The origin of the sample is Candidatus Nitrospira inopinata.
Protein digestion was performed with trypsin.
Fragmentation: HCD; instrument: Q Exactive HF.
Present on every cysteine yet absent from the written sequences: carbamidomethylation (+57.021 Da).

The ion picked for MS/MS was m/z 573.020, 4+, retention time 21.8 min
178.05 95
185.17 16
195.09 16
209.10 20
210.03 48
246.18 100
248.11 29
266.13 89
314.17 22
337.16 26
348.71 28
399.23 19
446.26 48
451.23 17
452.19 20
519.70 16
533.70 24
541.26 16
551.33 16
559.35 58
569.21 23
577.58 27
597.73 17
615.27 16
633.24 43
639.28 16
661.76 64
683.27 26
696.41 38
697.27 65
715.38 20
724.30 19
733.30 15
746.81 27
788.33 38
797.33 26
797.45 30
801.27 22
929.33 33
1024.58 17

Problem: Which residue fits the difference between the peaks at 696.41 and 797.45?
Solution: That is a gap of 101.04, so it matches threonine (T) (residue mass 101.05).

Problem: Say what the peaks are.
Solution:
246.18  y2
266.13  b3
697.27  b14²⁺
661.76  b13²⁺
559.35  y5
446.26  y4
633.24  b12²⁺
696.41  y6
788.33  b16-H2O²⁺
929.33  b9
797.45  y7
248.11  b3-H2O
348.71  y6²⁺
577.58  b17³⁺
746.81  b15²⁺
797.33  b16²⁺
337.16  b4
533.70  b10²⁺
569.21  b11²⁺
314.17  internal-LAE
209.10  internal-HA
452.19  b5
399.23  y7²⁺
451.23  internal-HLAE
1024.58  y10
615.27  b18³⁺
195.09  internal-GH

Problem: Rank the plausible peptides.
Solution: AGHADACMDHAQGAVTHLAEVK [confident, 99%]

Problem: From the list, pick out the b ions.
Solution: b3, b4, b5, b9, b10, b11, b12, b13, b14, b15, b16, b17 and b18.

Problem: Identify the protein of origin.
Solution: Metal-binding protein SmbP (smbP, A0A0S4KVU2), residues 94 to 115.

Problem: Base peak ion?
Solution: The peak at m/z 246.18 comes from y2, that is, the last 2 residues (VK), charge 1+.